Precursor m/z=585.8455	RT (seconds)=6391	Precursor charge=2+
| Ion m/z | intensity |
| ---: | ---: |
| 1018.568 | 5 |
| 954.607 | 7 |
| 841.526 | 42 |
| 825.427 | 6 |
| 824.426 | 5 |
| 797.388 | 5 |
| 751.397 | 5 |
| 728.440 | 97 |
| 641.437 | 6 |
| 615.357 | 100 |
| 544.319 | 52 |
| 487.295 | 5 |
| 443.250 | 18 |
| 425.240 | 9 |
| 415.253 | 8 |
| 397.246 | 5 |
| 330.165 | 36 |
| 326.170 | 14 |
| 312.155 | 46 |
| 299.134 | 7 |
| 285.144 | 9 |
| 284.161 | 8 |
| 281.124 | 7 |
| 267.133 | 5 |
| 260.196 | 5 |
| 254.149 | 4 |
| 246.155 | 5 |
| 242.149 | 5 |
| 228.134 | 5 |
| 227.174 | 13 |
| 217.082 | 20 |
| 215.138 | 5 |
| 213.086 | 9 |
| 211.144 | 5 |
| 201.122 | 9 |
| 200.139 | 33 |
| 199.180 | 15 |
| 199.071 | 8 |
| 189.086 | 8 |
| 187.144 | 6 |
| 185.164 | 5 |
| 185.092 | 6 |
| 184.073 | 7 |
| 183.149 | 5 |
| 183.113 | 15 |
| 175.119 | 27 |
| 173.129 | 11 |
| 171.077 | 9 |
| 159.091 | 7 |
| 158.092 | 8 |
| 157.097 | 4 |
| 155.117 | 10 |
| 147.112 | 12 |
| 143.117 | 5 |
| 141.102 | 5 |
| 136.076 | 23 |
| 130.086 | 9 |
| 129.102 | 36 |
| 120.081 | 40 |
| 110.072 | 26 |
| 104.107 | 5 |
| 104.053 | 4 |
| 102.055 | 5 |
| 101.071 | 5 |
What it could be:
  N(+0.98)TLLIAGLQAR | 0.98
Modified residues: deamidation on N1
Calculated monoisotopic mass: 1169.6768 Da
Share of listed intensity explained: 57%
Source protein: Dolichyl-diphosphooligosaccharide--protein glycosyltransferase 48 kDa subunit (Ddost, O54734)
Protein positions: 225-235
Taxon: Mus musculus
Order taken from the database: N1-T2, L8-Q9
Fragment annotation:
101.071 → imm Q
158.092 → y1-NH3
175.119 → y1
187.144 → TL-CO internal
189.086 → a2
199.071 → b2-H2O
199.180 → LL-CO internal
215.138 → TL internal
217.082 → b2
227.174 → LL internal
242.149 → LQ internal
246.155 → y2
312.155 → b3-H2O
330.165 → b3
415.253 → a4
425.240 → b4-H2O
443.250 → b4
487.295 → y4
544.319 → y5
615.357 → y6
728.440 → y7
841.526 → y8
954.607 → y9

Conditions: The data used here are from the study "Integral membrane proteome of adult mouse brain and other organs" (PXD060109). The sample was taken from Mus musculus. Membrane preparations extracted with 100 mM Na2CO3 pH 11, pellets solubilized in ComplexioLyte91, short SDS-PAGE, in-gel tryptic digestion; nanoLC C18 reversed-phase, LTQ Orbitrap XL (also Q Exactive HF-X), label-free quantification. The sample: genotype: wild type; material: intestine; extract: integral membrane fraction (carbonate-extracted); time: adult. Protease: trypsin.